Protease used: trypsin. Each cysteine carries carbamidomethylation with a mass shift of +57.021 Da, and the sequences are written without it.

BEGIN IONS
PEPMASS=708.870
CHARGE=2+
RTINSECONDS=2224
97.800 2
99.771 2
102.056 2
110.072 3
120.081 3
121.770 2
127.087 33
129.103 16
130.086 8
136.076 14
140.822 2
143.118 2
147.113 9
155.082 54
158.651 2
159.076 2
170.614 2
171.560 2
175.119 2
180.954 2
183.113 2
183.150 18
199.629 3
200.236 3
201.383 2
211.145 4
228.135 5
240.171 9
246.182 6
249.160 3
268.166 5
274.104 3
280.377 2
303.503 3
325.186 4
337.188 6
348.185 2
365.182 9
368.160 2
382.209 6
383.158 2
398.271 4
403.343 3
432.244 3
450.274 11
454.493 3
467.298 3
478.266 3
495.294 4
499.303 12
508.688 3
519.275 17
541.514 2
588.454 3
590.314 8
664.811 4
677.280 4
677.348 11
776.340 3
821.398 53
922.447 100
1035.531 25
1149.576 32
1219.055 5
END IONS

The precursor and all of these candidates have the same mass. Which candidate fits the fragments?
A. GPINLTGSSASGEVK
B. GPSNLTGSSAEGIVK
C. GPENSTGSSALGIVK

Answer: A (GPINLTGSSASGEVK).

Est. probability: 99%
Peak assignments: 102.056 Imm-E | 127.087 a2 | 129.103 y1-H2O | 130.086 y1-NH3 | 147.113 y1 | 155.082 b2 | 159.076 internal TG | 183.150 internal PI-CO | 211.145 internal PI | 228.135 internal IN | 240.171 a3 | 246.182 y2 | 268.166 b3 | 274.104 internal SGE | 325.186 internal PIN | 365.182 b4-NH3 | 382.209 b4 | 432.244 y4 | 467.298 a5 | 478.266 b5-NH3 | 495.294 b5 | 519.275 y5 | 590.314 y6 | 677.348 y7 | 821.398 y9 | 922.447 y10 | 1035.531 y11 | 1149.576 y12